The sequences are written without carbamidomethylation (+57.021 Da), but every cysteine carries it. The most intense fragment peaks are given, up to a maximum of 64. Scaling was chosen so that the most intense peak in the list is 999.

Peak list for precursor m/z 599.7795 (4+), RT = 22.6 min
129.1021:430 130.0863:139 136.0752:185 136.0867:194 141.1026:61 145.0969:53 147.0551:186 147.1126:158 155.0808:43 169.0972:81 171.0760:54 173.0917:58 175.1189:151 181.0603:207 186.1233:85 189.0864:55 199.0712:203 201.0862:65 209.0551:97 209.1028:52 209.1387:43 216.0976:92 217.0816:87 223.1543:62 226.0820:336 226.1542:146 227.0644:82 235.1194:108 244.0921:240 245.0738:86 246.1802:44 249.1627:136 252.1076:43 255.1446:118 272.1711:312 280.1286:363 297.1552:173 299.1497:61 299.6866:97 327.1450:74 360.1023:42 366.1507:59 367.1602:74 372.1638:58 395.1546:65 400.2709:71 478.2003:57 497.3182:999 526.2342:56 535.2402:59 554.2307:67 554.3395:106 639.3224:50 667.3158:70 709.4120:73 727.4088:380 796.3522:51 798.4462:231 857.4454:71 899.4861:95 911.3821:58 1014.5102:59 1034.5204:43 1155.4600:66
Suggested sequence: ENVSTNNHIEDEDTAETPKPR (99%)
Molecular formula: C97H154N30O41 | Error: +0.0 ppm | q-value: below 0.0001 | Protein match: Conjugal transfer protein (pilX10, B1VJ55) | Position in protein: 22-42 | Species: Proteus mirabilis | Precursor neutral mass: 2395.089 Da
Peak annotations: 145.0969 -> int(TA-CO), 155.0808 -> int(TA-H2O), 171.0760 -> int(ST-H2O), 173.0917 -> int(TA), 175.1189 -> y1, 189.0864 -> int(ST), 199.0712 -> int(DT-H2O), 201.0862 -> int(AE), 216.0976 -> a2, 217.0816 -> int(DT), 226.0820 -> b2-H2O, 226.1542 -> int(PK), 227.0644 -> b2-NH3, 244.0921 -> b2, 249.1627 -> y4(2+), 252.1076 -> int(NH), 255.1446 -> y2-NH3, 272.1711 -> y2, 299.6866 -> y5(2+), 360.1023 -> int(DED), 366.1507 -> int(NNH), 497.3182 -> y4, 727.4088 -> y6, 798.4462 -> y7, 899.4861 -> y8, 1014.5102 -> y9

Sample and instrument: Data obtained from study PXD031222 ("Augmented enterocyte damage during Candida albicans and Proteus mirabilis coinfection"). Species in the dataset: Candida albicans and Proteus mirabilis HI4320. Protease used: trypsin. The mass spectrometer was Q Exactive HF.